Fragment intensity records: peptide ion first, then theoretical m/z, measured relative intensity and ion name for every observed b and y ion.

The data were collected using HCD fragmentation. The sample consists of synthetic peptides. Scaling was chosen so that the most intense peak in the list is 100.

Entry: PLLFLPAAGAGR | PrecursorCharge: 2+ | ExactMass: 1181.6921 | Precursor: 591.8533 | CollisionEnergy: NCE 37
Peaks
175.12(5) "y1"
211.14(61) "b2"
232.14(1) "y2"
300.17(5) "y7²⁺"
303.18(1) "y3"
324.23(34) "b3"
360.20(3) "y4"
431.24(4) "y5"
471.30(11) "b4"
502.27(4) "y6"
599.33(100) "y7"
712.41(27) "y8"
859.48(41) "y9"
972.56(37) "y10"
1085.65(10) "y11"
END

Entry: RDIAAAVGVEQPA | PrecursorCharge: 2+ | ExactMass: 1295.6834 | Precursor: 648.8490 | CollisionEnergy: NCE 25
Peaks
187.11(100) "y2"
315.17(5) "y3"
349.20(2) "b7²⁺"
377.71(9) "b8²⁺"
385.22(2) "b3"
427.25(12) "b9²⁺"
444.21(2) "y4"
456.26(2) "b4"
491.77(7) "b10²⁺"
527.29(5) "b5"
555.80(2) "b11²⁺"
598.33(8) "b6"
600.30(3) "y6"
604.33(2) "b12²⁺"
697.40(20) "b7"
699.37(1) "y7"
754.42(13) "b8"
853.49(17) "b9"
982.53(13) "b10"
1110.59(53) "b11"
END

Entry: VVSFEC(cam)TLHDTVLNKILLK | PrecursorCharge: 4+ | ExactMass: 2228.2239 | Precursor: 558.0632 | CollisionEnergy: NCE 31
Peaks
147.11(18) "y1"
199.14(54) "b2"
260.20(13) "y2"
286.18(5) "b3"
364.76(2) "y6²⁺"
373.28(16) "y3"
421.30(10) "y7²⁺"
470.83(2) "y8²⁺"
486.36(10) "y4"
521.36(4) "y9²⁺"
556.66(6) "y14³⁺"
578.87(4) "y10²⁺"
599.67(8) "y15³⁺"
614.46(7) "y5"
647.40(25) "y11²⁺"
648.69(19) "y16³⁺"
677.70(36) "y17³⁺"
703.94(14) "y12²⁺"
728.50(20) "y6"
754.46(15) "y13²⁺"
834.48(61) "y14²⁺"
841.59(20) "y7"
899.00(100) "y15²⁺"
940.66(5) "y8"
972.53(17) "y16²⁺"
1016.05(11) "y17²⁺"
1041.70(7) "y9"
1156.73(10) "y10"
1293.79(6) "y11"
END

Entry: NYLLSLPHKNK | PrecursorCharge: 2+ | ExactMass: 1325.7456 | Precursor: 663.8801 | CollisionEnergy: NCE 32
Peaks
147.11(5) "y1"
261.16(14) "y2"
278.11(82) "b2"
389.25(15) "y3"
391.20(99) "b3"
412.24(3) "y7²⁺"
468.78(6) "y8²⁺"
504.28(8) "b4"
525.33(19) "y9²⁺"
526.31(12) "y4"
591.31(5) "b5"
606.86(10) "y10²⁺"
623.36(100) "y5"
736.45(17) "y6"
823.48(75) "y7"
936.56(83) "y8"
1049.65(62) "y9"
1066.60(5) "b9"
END

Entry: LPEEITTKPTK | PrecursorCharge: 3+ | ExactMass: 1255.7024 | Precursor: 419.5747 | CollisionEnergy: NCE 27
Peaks
147.11(4) "y1"
211.14(4) "b2"
248.16(3) "y2"
338.21(3) "y6²⁺"
345.21(19) "y3"
394.75(3) "y7²⁺"
459.27(4) "y8²⁺"
469.23(10) "b4"
473.31(4) "y4"
523.79(13) "y9²⁺"
572.32(100) "y10²⁺"
574.36(8) "y5"
675.40(14) "y6"
788.49(8) "y7"
917.53(10) "y8"
1046.57(4) "y9"
END

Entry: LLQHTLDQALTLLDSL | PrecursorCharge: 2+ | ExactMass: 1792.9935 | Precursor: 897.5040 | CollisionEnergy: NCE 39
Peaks
110.07(63) "H immonium"
132.10(36) "y1"
219.13(69) "y2"
227.18(62) "b2"
355.23(28) "b3"
475.26(44) "b8²⁺"
492.29(33) "b4"
510.78(30) "b9²⁺"
593.34(87) "b5"
617.84(27) "b11²⁺"
706.42(50) "b6"
821.45(37) "b7"
949.51(64) "b8"
1020.55(100) "b9"
END

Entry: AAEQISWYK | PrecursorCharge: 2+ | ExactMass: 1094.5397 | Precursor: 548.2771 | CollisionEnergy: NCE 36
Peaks
143.08(61) "b2"
147.11(30) "y1"
272.12(14) "b3"
310.18(79) "y2"
400.18(10) "b4"
496.26(36) "y3"
583.29(100) "y4"
696.37(50) "y5"
824.43(24) "y6"
953.47(24) "y7"
1024.51(5) "y8"
END

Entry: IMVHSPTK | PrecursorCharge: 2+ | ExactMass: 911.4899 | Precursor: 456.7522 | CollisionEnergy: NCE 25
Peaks
147.11(10) "y1"
245.13(45) "b2"
248.16(1) "y2"
285.16(7) "y5²⁺"
334.69(32) "y6²⁺"
344.20(5) "b3"
345.21(13) "y3"
400.21(48) "y7²⁺"
432.25(25) "y4"
481.26(9) "b4"
568.29(7) "b5"
569.30(42) "y5"
668.37(100) "y6"
766.39(10) "b7"
799.41(44) "y7"
END